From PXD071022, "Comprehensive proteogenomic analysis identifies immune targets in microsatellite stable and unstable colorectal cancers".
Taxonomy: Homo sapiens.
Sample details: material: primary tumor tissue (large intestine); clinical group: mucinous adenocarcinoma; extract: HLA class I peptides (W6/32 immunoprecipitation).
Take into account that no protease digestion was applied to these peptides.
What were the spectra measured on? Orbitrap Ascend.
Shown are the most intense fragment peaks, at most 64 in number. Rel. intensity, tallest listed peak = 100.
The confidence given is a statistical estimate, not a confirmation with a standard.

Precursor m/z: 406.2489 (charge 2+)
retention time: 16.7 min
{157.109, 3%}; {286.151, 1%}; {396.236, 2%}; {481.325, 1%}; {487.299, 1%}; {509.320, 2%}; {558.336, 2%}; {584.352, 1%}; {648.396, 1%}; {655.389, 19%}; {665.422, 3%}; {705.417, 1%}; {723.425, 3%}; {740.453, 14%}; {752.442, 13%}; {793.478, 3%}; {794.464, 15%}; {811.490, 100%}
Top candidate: RPAALRGA - toss-up / RPAAIRQ - long shot / RPAIARGA - long shot
Another sequence also explains some of the peaks.
Precursor neutral mass: 810.483 Da
Assigned peaks under the best match: 286.151 y3-17; 396.236 b4; 481.325 a5; 487.299 y5; 509.320 b5; 558.336 y6; 648.396 b6-17; 655.389 y7; 665.422 b6; 705.417 b7-17; 811.490 precursor